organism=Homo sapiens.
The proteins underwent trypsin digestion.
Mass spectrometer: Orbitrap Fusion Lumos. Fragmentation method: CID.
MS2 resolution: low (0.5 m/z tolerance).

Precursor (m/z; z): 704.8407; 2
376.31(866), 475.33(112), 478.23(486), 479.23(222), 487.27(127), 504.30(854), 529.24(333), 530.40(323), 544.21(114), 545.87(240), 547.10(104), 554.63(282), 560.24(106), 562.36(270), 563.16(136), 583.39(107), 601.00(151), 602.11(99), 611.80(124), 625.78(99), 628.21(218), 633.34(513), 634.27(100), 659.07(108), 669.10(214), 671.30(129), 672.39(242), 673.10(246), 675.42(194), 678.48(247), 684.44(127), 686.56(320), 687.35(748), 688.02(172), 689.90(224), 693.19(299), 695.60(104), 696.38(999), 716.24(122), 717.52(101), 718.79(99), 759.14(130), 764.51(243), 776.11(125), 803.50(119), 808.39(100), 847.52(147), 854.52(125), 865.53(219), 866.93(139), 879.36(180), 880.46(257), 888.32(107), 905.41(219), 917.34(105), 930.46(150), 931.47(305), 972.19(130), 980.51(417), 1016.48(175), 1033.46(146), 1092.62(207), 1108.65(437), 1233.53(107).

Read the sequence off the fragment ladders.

The precursor at m/z 704.8407, charge 2+, has a neutral mass of 1407.667 Da.

y ions: C-terminus first, starting mass water plus a proton (19.018):
y1 376.31: +357.29 = K(+229.16)
y2 504.30: +127.99 = Q
y3 633.34: +129.04 = E
y4 764.51: +131.17 = M
y5 865.53: +101.02 = T
y6 980.51: +114.98 = D
y7 1108.65: +128.14 = Q
The last y ion falls 300.02 short of MH+, which corresponds to a gap, perhaps H + Y, or N + W

b series | from N-terminus | start H+ (1.007):
b? 544.21: +543.20 = a gap, perhaps K(+229.16) + W
b? 905.41: +361.20 = an unresolved gap
b? 1033.46: +128.05 = Q
Delta mass, final b ion to full peptide (MH+ minus water): 357.20 = K(+229.16)

That gives {300.02}QDTMEQK[TMT6plex]; these steps do not settle the rest.

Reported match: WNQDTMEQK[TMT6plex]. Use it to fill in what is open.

Gap 300.02 -> WN (300.122)
Peptide mass: 1407.666 Da (calculated).

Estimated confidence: confident, 99%
Assignments:
y1 376.31
y2 504.30
b4 544.21
y8^2 611.80
y3 633.34
y3 M+1 634.27
y4 764.51
y5-18 847.52
y5 865.53
b7-17 888.32
b7 905.41
y6 980.51
b8-17 1016.48
b8 1033.46
y7 1108.65